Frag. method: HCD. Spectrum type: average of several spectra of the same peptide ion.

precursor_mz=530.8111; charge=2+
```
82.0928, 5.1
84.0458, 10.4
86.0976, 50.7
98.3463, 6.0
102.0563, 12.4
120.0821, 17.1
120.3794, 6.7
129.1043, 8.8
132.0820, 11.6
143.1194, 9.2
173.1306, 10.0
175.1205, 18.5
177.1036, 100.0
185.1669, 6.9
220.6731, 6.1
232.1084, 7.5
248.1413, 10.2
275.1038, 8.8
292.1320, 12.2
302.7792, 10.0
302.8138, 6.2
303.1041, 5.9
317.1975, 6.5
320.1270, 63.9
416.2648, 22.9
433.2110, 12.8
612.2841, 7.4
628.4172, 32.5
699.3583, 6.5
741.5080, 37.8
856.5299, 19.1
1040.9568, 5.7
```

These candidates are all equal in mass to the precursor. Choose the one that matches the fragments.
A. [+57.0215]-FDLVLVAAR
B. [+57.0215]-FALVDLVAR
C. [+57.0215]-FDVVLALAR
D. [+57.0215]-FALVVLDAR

[+57.0215]-FDLVLVAAR, labeled A. b and y ion matches: 8 for A, 2 for B, 4 for C and 2 for D.

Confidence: 98%
Explained peaks: imm(L/I) (86.0976), imm(F) (120.0821), y1 (175.1205), a1 (177.1036), a2 (292.1320), y3 (317.1975), b2 (320.1270), y4 (416.2648), b3 (433.2110), y6 (628.4172), y7 (741.5080), y8 (856.5299)